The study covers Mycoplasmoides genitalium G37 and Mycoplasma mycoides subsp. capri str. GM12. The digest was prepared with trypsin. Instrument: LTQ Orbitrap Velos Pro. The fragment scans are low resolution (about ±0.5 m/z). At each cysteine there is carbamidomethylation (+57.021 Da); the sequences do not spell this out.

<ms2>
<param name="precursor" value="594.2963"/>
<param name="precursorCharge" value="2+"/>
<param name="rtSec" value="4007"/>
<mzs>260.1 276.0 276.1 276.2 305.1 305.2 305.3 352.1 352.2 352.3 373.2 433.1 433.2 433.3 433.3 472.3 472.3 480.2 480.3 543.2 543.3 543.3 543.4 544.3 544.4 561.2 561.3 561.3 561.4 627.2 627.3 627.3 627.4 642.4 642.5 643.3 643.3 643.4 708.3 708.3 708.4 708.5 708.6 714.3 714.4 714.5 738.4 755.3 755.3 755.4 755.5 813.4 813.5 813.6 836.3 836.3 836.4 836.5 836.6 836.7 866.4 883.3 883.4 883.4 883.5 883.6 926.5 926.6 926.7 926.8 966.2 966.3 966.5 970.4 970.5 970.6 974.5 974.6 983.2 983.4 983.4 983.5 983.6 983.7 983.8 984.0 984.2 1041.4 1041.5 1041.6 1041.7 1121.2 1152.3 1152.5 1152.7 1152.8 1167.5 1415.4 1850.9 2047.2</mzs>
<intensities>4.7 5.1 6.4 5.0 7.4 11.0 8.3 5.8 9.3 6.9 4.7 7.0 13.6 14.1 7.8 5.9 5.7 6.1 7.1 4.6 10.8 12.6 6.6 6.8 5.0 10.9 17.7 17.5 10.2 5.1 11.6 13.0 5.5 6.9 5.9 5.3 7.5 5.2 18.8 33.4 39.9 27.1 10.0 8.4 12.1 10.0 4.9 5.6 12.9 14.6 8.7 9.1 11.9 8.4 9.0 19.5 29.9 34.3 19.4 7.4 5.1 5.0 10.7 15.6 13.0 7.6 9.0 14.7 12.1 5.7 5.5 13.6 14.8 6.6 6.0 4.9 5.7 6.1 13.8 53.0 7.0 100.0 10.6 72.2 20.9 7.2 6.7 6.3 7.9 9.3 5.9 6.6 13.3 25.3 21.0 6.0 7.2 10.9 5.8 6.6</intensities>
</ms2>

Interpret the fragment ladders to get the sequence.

Precursor (2+) at m/z 594.2963: neutral mass 1186.578 Da.

Series: y; read from: C-terminus; start: water plus a proton (19.018):
y(n) 305.2: +286.2 = a gap, not read here
y(n) 433.3: +128.1 = K/Q
y(n) 561.3: +128.0 = K/Q
y(n) 708.4: +147.1 = F
y(n) 836.5: +128.1 = K/Q
y(n) 983.5: +147.0 = F
Going from the last y ion to the whole peptide (MH+): 204.1 = a gap that could be F + G, or G + M(+15.99)

Series: b; read from: N-terminus; start: a proton (1.007):
b(n) 352.2: +351.2 = a gap, not read here
b(n) 480.3: +128.1 = K/Q
b(n) 627.3: +147.0 = F
b(n) 755.4: +128.1 = K/Q
b(n) 883.4: +128.0 = K/Q
b(n) 970.4: +87.0 = S
b(n) 1041.6: +71.2 = A
Step from the last b ion to MH+ less water: 128.0 = K/Q

From these steps alone: [gap 204.1]F(K/Q)F(K/Q)(K/Q)SA(K/Q).

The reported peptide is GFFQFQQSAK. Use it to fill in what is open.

204.1 = GF (calculated 204.090)
The peptide's calculated mass is 1186.577 Da.

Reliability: 99%
Peaks accounted for:
  305.2 y3
  433.3 y4
  561.3 y5
  708.4 y6
  836.5 y7
  983.5 y8
  352.2 b3
  480.3 b4
  627.3 b5
  755.4 b6
  883.4 b7
  970.4 b8
  1041.6 b9
  543.3 y5-H2O
  966.5 y8-NH3
  738.4 b6-NH3
  866.4 b7-NH3